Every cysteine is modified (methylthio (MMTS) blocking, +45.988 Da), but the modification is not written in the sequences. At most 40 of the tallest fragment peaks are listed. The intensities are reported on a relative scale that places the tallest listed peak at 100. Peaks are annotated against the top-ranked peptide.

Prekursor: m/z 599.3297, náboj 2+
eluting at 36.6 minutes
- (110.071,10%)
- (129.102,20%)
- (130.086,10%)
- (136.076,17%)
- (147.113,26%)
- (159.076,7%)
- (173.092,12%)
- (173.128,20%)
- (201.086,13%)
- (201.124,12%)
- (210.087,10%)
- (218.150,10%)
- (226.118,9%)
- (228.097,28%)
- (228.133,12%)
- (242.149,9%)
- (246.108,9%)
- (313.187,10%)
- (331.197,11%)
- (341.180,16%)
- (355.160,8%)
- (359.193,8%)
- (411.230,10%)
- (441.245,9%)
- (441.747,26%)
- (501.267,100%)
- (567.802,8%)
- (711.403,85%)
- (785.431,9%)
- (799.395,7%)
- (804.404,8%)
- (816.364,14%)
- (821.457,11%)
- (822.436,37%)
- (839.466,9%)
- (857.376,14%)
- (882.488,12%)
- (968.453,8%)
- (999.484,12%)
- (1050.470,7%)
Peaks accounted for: y1 (147.113) | y4 (501.267) | y6 (711.403) | y7 (839.466) | b2 (159.076) | b3 (246.108) | b4 (359.193) | y1-H2O (129.102) | y1-NH3 (130.086) | y7-H2O (821.457) | y7-NH3 (822.436) | y7-H2O 2+ (411.230) | b3-H2O (228.097) | b4-H2O (341.180) | a4 (331.197) | int(SI-CO) (173.128) | int(SI) (201.124) | int(QP) (226.118) | int(IQ) (242.149) | int(PQE) (355.160)
Putative IDs:
1. ASSIQPIPQEK, probability 0.99
Calculated monoisotopic mass: 1196.6401 Da; Mass error: +4.0 ppm; Matched intensity: 66%; Bonds covered: 6 of 10; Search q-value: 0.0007; Protein match: Molybdenum cofactor sulfurase (Mocos, A0ABK0L8U6); Taxon: Rattus norvegicus; Measured neutral mass: 1196.645 Da; Order not shown by the fragments: A1-S2, P6-I7, P8-E10

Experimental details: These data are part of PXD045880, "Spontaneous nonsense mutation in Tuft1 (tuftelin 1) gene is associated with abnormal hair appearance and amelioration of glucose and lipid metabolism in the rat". Sample species: Rattus norvegicus. Enzyme used for proteolysis: trypsin. The measurements used Orbitrap Exploris 480 as the mass spectrometer and HCD for fragmentation.